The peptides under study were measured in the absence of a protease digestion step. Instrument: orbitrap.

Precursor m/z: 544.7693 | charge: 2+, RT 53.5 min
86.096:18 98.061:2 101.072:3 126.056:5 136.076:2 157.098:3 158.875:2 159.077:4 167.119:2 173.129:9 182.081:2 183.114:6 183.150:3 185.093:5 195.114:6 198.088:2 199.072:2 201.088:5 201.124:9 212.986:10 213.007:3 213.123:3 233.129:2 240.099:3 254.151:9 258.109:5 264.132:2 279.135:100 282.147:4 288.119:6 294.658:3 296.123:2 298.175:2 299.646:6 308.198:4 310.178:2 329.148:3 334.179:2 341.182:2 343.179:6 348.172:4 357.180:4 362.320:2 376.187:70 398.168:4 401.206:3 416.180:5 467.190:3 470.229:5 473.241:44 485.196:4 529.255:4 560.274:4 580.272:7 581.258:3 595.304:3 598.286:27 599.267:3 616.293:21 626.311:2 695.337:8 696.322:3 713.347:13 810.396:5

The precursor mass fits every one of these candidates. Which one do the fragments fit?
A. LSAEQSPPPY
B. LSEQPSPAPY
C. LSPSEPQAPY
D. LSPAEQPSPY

A. The counts of b and y ions that match are 11 for A, 4 for B, 5 for C and 6 for D.

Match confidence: very high, 99%
Marked peaks: L/I immonium 86.096, Q immonium 101.072, Y immonium 136.076, int SP-CO 157.098, int SA 159.077, int PP-CO 167.119, a2 173.129, y1 182.081, b2-H2O 183.114, int SP 185.093, int PP 195.114, int AE 201.088, b2 201.124, int EQ-H2O 240.099, b3-H2O 254.151, int EQ 258.109, int SPP-H2O 264.132, y2 279.135, int SPP 282.147, int SAE 288.119, int AEQ 329.148, y3 376.187, b4 401.206, int SAEQ 416.180, y4 473.241, b5 529.255, y5 560.274, b6-H2O 598.286, b6-NH3 599.267, b6 616.293, b7-H2O 695.337, b7-NH3 696.322, b7 713.347, b8 810.396